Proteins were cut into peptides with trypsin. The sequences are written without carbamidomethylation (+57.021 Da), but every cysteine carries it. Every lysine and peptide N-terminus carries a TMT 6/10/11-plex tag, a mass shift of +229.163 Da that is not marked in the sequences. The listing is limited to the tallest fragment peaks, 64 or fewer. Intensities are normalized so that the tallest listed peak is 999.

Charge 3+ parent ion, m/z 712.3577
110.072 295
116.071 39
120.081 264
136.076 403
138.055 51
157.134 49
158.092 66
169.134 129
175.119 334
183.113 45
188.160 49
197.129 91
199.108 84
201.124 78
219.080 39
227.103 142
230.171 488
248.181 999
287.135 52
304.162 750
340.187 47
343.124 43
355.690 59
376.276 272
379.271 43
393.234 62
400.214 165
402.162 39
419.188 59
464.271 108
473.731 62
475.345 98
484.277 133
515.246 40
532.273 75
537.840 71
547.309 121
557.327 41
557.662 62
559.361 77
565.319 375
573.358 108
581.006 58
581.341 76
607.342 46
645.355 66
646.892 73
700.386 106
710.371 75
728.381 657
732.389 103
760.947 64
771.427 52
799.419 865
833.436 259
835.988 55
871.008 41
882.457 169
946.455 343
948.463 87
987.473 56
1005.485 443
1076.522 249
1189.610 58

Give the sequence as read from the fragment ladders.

The precursor ion at m/z 712.3577 carries charge 3+, so its neutral mass is 2134.051 Da.

y ions: C-terminus first, starting mass water plus a proton (19.018):
y1 175.119: +156.101 = R
y2 304.162: +129.043 = E
y3 419.188: +115.026 = D
y4 532.273: +113.085 = L/I
y5 645.355: +113.082 = L/I
y6 732.389: +87.034 = S
y7 833.436: +101.047 = T
y8 948.463: +115.027 = D
y9 1005.485: +57.022 = G
y10 1076.522: +71.037 = A
y11 1189.610: +113.088 = L/I
Remaining mass between the last y ion and MH+: 945.45 = an unread stretch

Series: b; read from: N-terminus; start: a proton (1.007):
b1 393.234: +392.227 = Y with the terminal +229.16
b2 464.271: +71.037 = A
b3 565.319: +101.048 = T
b4 728.381: +163.062 = Y
b5 799.419: +71.038 = A
b6 946.455: +147.036 = M(+15.99)

Peptide matched to the spectrum: YATYAM(ox)LAGDTSILDER, computed mass 2134.046 Da. The ladders do not distinguish L from I.

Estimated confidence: firm
Fragment matches:
m/z 799.42: b5
m/z 304.16: y2
m/z 728.38: b4
m/z 230.17: intact tag
m/z 1005.49: y9
m/z 136.08: immonium Y
m/z 565.32: b3
m/z 946.46: b6
m/z 175.12: y1
m/z 833.44: y7
m/z 1076.52: y10
m/z 882.46: b6-64
m/z 547.31: b3-18
m/z 464.27: b2
m/z 700.39: a4
m/z 732.39: y6
m/z 948.46: y8
m/z 201.12: int. SI
m/z 710.37: b4-18
m/z 532.27: y4
m/z 158.09: y1-17
m/z 645.36: y5
m/z 393.23: b1
m/z 419.19: y3
m/z 1189.61: y11
m/z 987.47: y9-18
m/z 287.14: y2-17
m/z 771.43: a5
m/z 183.11: int. SI-18
m/z 515.25: y4-17
m/z 219.08: int. AM(ox)
m/z 402.16: y3-17